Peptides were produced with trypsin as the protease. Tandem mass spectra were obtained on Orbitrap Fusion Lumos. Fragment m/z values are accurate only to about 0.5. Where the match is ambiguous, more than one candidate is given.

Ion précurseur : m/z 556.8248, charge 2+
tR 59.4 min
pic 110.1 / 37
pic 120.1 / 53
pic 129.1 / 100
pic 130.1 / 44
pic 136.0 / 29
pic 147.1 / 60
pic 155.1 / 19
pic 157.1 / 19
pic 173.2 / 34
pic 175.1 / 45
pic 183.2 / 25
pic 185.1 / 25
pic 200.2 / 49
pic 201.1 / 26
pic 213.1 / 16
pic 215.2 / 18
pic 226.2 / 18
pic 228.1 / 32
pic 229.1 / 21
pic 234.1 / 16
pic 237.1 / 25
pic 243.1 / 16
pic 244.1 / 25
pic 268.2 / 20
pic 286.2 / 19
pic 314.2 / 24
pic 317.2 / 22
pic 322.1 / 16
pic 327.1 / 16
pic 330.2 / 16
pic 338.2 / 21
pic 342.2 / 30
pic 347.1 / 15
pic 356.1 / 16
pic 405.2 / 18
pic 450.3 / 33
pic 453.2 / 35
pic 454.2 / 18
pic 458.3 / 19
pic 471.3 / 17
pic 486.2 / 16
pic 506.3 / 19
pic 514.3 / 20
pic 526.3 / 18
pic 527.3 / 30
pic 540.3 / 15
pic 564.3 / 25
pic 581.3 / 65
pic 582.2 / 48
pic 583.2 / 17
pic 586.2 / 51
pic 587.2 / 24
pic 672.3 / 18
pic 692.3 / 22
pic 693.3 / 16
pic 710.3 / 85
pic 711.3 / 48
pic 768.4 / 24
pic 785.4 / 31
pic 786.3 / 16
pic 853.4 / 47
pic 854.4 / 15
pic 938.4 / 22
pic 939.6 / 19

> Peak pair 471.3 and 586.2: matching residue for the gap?
The spacing of 114.9 matches aspartate (D), whose residue mass is 115.0.

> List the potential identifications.
SLNRDPLGLK
ID confidence: 0.99

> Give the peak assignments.
129.1 [y1-18]; 147.1 [y1]; 173.2 [a2]; 183.2 [b2-18]; 201.1 [b2]; 317.2 [y3]; 453.2 [b4-18]; 471.3 [b4]; 527.3 [y5]; 586.2 [b5]; 587.2 [b5 13C]; 853.4 [b8]; 854.4 [b8 13C]

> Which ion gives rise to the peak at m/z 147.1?
m/z 147.1: y1, the last residue (K), charge 1+.

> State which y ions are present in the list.
y1, y3 and y5.

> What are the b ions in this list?
b2, b4, b5 and b8.

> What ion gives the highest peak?
That peak, m/z 129.1, is y1-18: the last residue (K), charge 1+ after loss of water.